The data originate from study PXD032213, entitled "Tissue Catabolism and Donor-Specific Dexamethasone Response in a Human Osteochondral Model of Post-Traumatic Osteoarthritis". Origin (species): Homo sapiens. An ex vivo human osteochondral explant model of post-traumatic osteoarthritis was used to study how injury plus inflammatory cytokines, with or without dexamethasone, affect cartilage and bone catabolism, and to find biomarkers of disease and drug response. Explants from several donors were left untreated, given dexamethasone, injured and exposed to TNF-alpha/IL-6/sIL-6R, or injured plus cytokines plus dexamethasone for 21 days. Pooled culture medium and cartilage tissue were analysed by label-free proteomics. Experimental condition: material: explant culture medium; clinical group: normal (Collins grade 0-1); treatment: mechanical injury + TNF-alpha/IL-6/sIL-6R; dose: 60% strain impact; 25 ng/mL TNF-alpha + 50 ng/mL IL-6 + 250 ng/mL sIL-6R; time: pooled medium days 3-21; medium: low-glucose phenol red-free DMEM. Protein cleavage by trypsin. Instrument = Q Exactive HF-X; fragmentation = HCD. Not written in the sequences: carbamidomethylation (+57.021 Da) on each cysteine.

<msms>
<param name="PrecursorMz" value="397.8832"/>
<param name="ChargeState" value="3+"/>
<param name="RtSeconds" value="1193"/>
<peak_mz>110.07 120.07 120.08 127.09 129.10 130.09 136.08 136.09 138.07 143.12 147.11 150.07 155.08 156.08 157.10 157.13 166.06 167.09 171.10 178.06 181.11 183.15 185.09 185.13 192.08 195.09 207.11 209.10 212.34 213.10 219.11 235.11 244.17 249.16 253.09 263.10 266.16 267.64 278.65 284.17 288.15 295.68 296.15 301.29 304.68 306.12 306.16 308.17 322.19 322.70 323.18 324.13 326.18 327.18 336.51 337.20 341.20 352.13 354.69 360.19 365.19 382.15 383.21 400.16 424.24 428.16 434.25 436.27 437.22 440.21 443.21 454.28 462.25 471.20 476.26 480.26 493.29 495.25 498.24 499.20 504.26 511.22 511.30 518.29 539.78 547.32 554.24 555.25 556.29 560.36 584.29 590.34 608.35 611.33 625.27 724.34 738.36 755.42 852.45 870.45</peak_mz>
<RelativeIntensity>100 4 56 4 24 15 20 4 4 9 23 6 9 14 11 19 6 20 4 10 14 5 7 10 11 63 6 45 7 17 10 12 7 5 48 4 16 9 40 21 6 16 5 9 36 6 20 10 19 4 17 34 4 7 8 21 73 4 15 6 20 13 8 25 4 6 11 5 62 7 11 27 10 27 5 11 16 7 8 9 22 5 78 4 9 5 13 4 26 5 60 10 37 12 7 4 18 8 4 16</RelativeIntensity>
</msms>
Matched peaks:
| m/z | ion |
|---|---|
| 147.11 | y1 +K |
| 284.17 | y2 +H |
| 341.20 | y3 +G |
| 171.10 | y3 2+ |
| 454.28 | y4 +I |
| 511.30 | y5 +G |
| 608.35 | y6 +P |
| 304.68 | y6 2+ |
| 755.42 | y7 +F |
| 870.45 | y8 +D |
| 504.26 | y9 2+ +H |
| 336.51 | y9 3+ |
| 539.78 | y10 2+ +A |
| 360.19 | y10 3+ |
| 185.13 | b2 +IA |
| 322.19 | b3 +H |
| 437.22 | b4 +D |
| 219.11 | b4 2+ |
| 584.29 | b5 +F |
| 738.36 | b7 +PG |
| 129.10 | y1-H2O |
| 130.09 | y1-NH3 |
| 266.16 | y2-H2O |
| 323.18 | y3-H2O |
| 436.27 | y4-H2O |
| 852.45 | y8-H2O |
| 495.25 | y9-H2O 2+ |
| 157.13 | a2 |
| 556.29 | a5 |
| 127.09 | internal-PG-CO |
| 155.08 | internal-PG |
| 167.09 | internal-GH-CO |
| 181.11 | internal-AH-CO |
| 195.09 | internal-GH |
| 209.10 | internal-AH |
| 235.11 | internal-DF-CO |
| 253.09 | internal-HD |
| 263.10 | internal-DF |
| 308.17 | internal-IGH |
| 324.13 | internal-AHD |
| 365.19 | internal-GIGH |
| 400.16 | internal-HDF |
| 462.25 | internal-PGIGH |
| 471.20 | internal-AHDF |
| 110.07 | imm(H) |
| 120.08 | imm(F) |
Proposed peptide: IAHDFPGIGHK (99%)
Mods: none | Mass error: +6.8 ppm | Matched intensity: 70% | Bond coverage: 10 of 10 | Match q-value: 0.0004 | Source protein: Interstitial collagenase (MMP1, P03956) | Precursor neutral mass: 1190.628 Da | Termini: one end was not made by the enzyme | Order not shown by the fragments: none